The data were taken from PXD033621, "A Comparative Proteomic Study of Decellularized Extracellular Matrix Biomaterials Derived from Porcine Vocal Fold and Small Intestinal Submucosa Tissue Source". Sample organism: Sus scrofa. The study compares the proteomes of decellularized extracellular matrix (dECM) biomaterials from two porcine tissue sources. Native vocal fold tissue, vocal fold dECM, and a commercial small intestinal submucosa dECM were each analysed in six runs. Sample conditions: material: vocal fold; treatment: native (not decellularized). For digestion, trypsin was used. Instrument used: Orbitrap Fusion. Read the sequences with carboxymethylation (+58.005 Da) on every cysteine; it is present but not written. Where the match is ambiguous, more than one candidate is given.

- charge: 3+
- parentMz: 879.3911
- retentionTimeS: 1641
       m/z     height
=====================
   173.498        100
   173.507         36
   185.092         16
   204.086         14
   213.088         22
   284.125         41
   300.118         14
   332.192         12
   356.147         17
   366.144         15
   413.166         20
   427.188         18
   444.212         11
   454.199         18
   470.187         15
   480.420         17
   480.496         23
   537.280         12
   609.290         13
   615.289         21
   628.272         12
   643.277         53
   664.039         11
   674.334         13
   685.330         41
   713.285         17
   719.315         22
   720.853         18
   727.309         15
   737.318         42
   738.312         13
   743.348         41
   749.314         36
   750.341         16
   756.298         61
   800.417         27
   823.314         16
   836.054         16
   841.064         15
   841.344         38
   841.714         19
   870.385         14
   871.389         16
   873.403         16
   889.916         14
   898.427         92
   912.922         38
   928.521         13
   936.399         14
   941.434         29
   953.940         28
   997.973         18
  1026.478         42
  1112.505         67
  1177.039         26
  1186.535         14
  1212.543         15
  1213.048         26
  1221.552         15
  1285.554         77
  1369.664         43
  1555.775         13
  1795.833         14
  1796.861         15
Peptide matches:
  DPAEGDGAQPEEAPGDGDKPEEIQGK (prob. 0.99)
PTMs: none
Chemical formula: C108H166N30O47
Theoretical neutral mass: 2635.1522 Da
Precursor error: -0.3 ppm
Matched intensity: 43%
Cleavages seen: 13 of 25
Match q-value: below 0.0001
Precursor neutral mass: 2635.151 Da
Marked peaks: 332.192 y3; 800.417 y7; 928.521 y8; 1369.664 y13; 685.330 y13++; 720.853 y14++; 1795.833 y17; 898.427 y17++; 997.973 y19++; 1026.478 y20++; 1112.505 y22++; 1177.039 y23++; 1212.543 y24++; 213.088 b2; 284.125 b3; 413.166 b4; 470.187 b5; 713.285 b8; 841.344 b9; 889.916 y17-NH3++; 953.940 y18-NH3++; 823.314 b9-H2O; 185.092 a2; 873.403 parent-H2O+++; 356.147 internal PEE; 1213.048 y24++ M+1